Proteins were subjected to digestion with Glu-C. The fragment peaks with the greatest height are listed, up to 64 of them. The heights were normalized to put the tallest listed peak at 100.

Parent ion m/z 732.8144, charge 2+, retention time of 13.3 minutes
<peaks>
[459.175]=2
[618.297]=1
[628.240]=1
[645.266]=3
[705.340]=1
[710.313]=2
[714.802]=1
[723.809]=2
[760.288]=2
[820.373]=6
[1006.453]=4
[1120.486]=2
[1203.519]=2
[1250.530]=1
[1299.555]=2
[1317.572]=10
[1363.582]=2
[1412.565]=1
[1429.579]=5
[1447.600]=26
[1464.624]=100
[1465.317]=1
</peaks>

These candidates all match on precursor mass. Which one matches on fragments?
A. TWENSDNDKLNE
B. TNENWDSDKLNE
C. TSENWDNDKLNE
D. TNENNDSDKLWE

The peptide is TNENWDSDKLNE (B).

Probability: 99%
Marked peaks: y5 (618.297), y6 (705.340), y7 (820.373), y8 (1006.453), y9 (1120.486), y11 (1363.582), b4 (459.175), b5 (645.266), b6 (760.288), b10 (1203.519), b11 (1317.572), b5-NH3 (628.240), b11-H2O (1299.555), prec-H2O²⁺ (723.809), prec (1464.624)